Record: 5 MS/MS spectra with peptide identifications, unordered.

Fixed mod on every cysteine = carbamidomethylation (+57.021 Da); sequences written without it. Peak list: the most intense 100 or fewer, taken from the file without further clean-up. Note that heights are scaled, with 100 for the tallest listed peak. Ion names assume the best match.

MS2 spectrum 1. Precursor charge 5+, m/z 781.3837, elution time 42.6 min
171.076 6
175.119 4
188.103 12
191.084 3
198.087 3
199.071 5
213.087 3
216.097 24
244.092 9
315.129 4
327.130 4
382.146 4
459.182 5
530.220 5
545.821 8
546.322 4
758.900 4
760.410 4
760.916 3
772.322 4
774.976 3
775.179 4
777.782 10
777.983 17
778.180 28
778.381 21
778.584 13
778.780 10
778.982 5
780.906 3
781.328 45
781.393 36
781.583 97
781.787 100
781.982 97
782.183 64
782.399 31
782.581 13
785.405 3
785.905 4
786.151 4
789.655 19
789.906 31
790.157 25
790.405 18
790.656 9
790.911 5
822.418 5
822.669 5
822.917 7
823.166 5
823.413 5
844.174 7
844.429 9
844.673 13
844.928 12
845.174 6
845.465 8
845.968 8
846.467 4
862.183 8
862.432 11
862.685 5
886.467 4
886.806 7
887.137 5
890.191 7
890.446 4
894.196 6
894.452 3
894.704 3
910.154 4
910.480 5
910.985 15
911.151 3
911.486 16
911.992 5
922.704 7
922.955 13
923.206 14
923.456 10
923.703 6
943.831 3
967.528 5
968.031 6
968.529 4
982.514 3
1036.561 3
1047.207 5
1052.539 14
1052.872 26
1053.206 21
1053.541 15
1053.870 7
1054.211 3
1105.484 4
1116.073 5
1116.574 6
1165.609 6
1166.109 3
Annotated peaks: 175.119 y(1) | 545.821 y(9)++ | 760.410 y(13)++ | 845.465 y(15)++ | 910.985 y(16)++ | 967.528 y(17)++ | 1116.073 y(19)++ | 1165.609 y(20)++ | 886.467 y(23)+++ | 910.154 y(24)+++ | 943.831 y(25)+++ | 1052.539 y(28)+++ | 216.097 b(2) | 459.182 b(4) | 530.220 b(5) | 198.087 b(2)-H2O | 199.071 b(2)-NH3 | 188.103 a(2) | 777.782 p-H2O^5 | 777.983 p-NH3^5 | 315.129 int. DQA | 327.130 int. PDN | 546.322 y(9)++ M+1 | 760.916 y(13)++ M+1 | 778.180 p-NH3^5 M+1 | 778.381 p-NH3^5 M+2 | 778.584 p-NH3^5 M+3 | 845.968 y(15)++ M+1 | 846.467 y(15)++ M+2 | 886.806 y(23)+++ M+1 | 887.137 y(23)+++ M+2 | 910.480 y(24)+++ M+1 | 911.486 y(16)++ M+1 | 911.992 y(16)++ M+2 | 968.031 y(17)++ M+1 | 968.529 y(17)++ M+2 | 1052.872 y(28)+++ M+1 | 1053.206 y(28)+++ M+2 | 1053.541 y(28)+++ M+3 | 1116.574 y(19)++ M+1 | 1166.109 y(20)++ M+1
Best hit: NTDQASMPDNTAAQKVCHLMGINVTDFTRSILTPR (0.99)

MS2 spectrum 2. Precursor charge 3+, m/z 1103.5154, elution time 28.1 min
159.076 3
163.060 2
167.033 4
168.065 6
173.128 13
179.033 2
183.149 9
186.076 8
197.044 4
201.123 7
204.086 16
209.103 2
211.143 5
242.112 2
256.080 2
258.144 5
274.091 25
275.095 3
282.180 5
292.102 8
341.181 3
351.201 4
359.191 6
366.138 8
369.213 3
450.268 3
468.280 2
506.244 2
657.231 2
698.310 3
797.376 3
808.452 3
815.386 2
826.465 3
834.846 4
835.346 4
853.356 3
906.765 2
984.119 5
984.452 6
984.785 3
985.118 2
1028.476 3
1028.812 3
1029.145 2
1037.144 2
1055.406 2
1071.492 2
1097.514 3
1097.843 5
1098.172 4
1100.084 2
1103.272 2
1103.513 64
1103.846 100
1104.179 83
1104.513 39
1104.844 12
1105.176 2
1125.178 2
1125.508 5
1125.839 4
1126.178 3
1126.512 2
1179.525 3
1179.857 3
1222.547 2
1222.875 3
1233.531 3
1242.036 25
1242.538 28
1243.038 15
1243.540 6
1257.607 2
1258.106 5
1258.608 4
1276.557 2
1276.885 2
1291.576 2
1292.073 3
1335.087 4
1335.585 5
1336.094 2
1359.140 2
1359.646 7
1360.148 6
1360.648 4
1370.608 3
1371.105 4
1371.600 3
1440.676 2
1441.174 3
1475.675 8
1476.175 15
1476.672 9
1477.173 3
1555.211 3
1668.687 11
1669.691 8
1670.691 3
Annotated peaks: 506.244 y(4) | 853.356 y(7) | 1668.687 y(15) | 834.846 y(15)++ | 1242.036 y(24)++ | 1291.576 y(25)++ | 1335.087 y(26)++ | 1370.608 y(27)++ | 1475.675 y(29)++ | 201.123 b(2) | 258.144 b(3) | 359.191 b(4) | 826.465 b(9) | 1233.531 y(24)-NH3++ | 341.181 b(4)-H2O | 808.452 b(9)-H2O | 173.128 a(2) | 1097.514 p-H2O+++ | 1103.513 p+++ | 242.112 int. PGS | 282.180 int. PIA | 369.213 int. GTPI | 468.280 int. PIASV | 835.346 y(15)++ M+1 | 1097.843 p-H2O+++ M+1 | 1098.172 p-H2O+++ M+2 | 1103.846 p+++ M+1 | 1104.179 p+++ M+2 | 1104.513 p+++ M+3 | 1242.538 y(24)++ M+1 | 1243.038 y(24)++ M+2 | 1243.540 y(24)++ M+3 | 1292.073 y(25)++ M+1 | 1335.585 y(26)++ M+1 | 1336.094 y(26)++ M+2 | 1371.105 y(27)++ M+1 | 1371.600 y(27)++ M+2 | 1476.175 y(29)++ M+1 | 1476.672 y(29)++ M+2 | 1477.173 y(29)++ M+3 | 1669.691 y(15) M+1 | 1670.691 y(15) M+2
Best hit: TVGTPIASVPGSTNTGTVPGSEKDSDSMETEEK (0.90)

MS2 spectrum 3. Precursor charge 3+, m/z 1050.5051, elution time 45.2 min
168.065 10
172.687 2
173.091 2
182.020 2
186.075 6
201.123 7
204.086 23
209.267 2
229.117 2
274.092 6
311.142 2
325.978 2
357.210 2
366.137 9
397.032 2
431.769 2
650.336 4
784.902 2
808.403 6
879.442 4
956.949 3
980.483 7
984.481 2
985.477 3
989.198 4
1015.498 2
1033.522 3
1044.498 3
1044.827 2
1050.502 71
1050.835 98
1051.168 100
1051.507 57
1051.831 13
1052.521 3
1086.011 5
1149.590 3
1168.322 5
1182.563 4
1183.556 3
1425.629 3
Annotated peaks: 650.336 y(6) | 808.403 y(8) | 879.442 y(9) | 980.483 y(10) | 1182.563 y(12) | 1425.629 y(14) | 229.117 b(2) | 357.210 b(3) | 1149.590 b(9) | 984.481 b(16)++ | 1033.522 b(8)-NH3 | 201.123 a(2) | 1044.498 p-H2O+++ | 1050.502 p+++ | 1044.827 p-H2O+++ M+1 | 1050.835 p+++ M+1 | 1051.168 p+++ M+2 | 1051.507 p+++ M+3 | 1183.556 y(12) M+1
Best hit: DIKEKLCYVALDFENEMATAASSSSLEK (0.90)

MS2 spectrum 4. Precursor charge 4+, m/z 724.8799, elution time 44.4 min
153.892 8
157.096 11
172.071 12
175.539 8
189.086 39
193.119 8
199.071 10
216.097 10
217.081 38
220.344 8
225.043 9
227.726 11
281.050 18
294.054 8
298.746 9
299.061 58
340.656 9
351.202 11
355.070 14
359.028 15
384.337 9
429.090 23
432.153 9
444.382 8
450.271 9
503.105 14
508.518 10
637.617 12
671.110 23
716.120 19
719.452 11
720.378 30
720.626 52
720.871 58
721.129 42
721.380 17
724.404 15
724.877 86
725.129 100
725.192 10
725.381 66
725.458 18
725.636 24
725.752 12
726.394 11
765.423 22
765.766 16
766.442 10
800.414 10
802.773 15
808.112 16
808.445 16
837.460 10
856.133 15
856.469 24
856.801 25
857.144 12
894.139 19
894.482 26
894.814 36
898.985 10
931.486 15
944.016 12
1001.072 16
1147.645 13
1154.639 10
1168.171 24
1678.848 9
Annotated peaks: 351.202 y(3) | 450.271 y(4) | 944.016 y(17)++ | 1147.645 y(20)++ | 765.423 y(20)+++ | 808.112 y(21)+++ | 856.133 y(23)+++ | 894.139 y(24)+++ | 217.081 b(2) | 720.871 y(13)-NH3++ | 199.071 b(2)-H2O | 189.086 a(2) | 720.378 p-H2O++++ | 720.626 p-NH3++++ | 724.877 p++++ | 725.129 p++++ M+1 | 725.381 p++++ M+2 | 725.636 p++++ M+3 | 808.445 y(21)+++ M+1 | 856.469 y(23)+++ M+1 | 856.801 y(23)+++ M+2
Best hit: DTNGSQFFITTVKTAWLDGKHVVFGK (0.90)

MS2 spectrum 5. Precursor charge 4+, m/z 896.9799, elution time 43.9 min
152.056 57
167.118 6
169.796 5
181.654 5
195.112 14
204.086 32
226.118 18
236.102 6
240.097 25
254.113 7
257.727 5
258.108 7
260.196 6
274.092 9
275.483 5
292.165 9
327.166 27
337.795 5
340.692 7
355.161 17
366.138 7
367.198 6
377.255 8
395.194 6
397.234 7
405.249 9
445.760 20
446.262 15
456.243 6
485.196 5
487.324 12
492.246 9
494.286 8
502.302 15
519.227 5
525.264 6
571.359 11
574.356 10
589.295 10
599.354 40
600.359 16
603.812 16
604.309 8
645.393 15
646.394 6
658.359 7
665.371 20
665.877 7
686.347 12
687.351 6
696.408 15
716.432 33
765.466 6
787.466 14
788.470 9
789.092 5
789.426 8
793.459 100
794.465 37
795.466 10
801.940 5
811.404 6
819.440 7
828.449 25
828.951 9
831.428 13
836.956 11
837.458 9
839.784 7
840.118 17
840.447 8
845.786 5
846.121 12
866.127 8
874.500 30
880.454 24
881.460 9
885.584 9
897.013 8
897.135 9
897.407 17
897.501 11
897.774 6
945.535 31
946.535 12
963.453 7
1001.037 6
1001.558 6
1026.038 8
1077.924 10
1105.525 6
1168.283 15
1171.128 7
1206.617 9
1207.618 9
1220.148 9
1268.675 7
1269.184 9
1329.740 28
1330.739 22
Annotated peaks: 260.196 y(2) | 487.324 y(5) | 574.356 y(6) | 645.393 y(7) | 716.432 y(8) | 787.466 y(9) | 874.500 y(10) | 945.535 y(11) | 1329.740 y(15) | 665.371 y(15)++ | 828.449 y(18)++ | 1171.128 y(25)++ | 258.108 b(2) | 355.161 b(3) | 819.440 y(18)-H2O++ | 240.097 b(2)-H2O | 327.166 a(3) | 292.165 int. PPP | 395.194 int. PPEA | 405.249 int. PPPL | 456.243 int. PSSLA | 492.246 int. PPPEA | 502.302 int. PPPPL | 589.295 int. PPPPEA | 599.354 int. PPPPPL | 600.359 int. PPPPPL M+1 | 646.394 y(7) M+1 | 665.877 y(15)++ M+1 | 788.470 y(9) M+1 | 828.951 y(18)++ M+1 | 946.535 y(11) M+1 | 1330.739 y(15) M+1
Best hit: (ac)-SQPPPPPPPLPPPPPPPEAPQTPSSLASAAASGGLLK (0.90)

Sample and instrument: Digestion of the proteins employed trypsin. The data were collected using HCD fragmentation.